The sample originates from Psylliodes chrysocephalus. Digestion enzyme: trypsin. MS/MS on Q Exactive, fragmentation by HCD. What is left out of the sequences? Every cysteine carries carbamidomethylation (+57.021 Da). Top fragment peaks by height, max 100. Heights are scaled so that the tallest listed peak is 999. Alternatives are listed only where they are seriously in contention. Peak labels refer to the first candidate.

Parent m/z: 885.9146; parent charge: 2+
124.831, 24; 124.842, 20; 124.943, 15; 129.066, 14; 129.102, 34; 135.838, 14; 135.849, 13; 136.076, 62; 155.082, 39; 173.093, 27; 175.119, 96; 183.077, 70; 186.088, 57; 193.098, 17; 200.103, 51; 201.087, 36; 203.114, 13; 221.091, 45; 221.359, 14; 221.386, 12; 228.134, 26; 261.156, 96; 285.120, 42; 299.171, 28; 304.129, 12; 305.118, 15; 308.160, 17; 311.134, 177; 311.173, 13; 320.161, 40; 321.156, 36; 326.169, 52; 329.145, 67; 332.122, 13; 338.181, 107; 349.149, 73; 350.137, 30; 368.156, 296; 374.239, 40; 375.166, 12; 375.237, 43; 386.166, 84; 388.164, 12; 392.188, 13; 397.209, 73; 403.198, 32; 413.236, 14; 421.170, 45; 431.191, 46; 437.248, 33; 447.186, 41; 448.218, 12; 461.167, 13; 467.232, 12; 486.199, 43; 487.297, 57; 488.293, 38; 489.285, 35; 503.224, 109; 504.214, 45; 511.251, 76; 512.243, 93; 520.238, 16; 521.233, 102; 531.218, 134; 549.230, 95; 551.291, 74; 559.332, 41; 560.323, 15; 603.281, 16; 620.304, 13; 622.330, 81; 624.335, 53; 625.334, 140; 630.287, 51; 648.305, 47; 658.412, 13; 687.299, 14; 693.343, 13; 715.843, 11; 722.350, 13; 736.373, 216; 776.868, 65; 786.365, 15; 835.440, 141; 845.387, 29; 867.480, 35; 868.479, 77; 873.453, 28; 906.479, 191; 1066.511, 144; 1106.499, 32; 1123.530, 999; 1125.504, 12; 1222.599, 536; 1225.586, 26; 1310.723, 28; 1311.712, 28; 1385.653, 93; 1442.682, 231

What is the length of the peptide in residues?
16 residues in total.

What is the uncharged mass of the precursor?
1769.815 Da, which is the difference m/z − 1.00728 multiplied by 2.

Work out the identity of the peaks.
136.076 immonium Y; 173.093 a2; 175.119 y1; 183.077 b2-H2O; 186.088 internal QG; 193.098 internal GY-CO; 200.103 internal AQ; 201.087 b2; 221.091 internal GY; 311.134 b3-H2O; 320.161 internal GYV; 321.156 y2-NH3; 329.145 b3; 338.181 y2; 349.149 internal QGY; 368.156 b4-H2O; 386.166 b4; 388.164 internal VGCA; 437.248 y3; 448.218 internal QGYV; 521.233 a5; 531.218 b5-H2O; 549.230 b5; 551.291 y4; 622.330 y5; 630.287 b6-H2O; 736.373 y6; 835.440 y7; 906.479 y8; 1066.511 y9; 1106.499 y10-NH3; 1123.530 y10; 1222.599 y11; 1385.653 y12; 1442.682 y13

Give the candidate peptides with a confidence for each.
EAQGYVGCAVNANVYR (0.99)

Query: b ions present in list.
b2, b3, b4 and b5.

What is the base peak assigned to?
The ion y10 accounts for m/z 1123.530: the last 10 residues (GCAVNANVYR), charge 1+.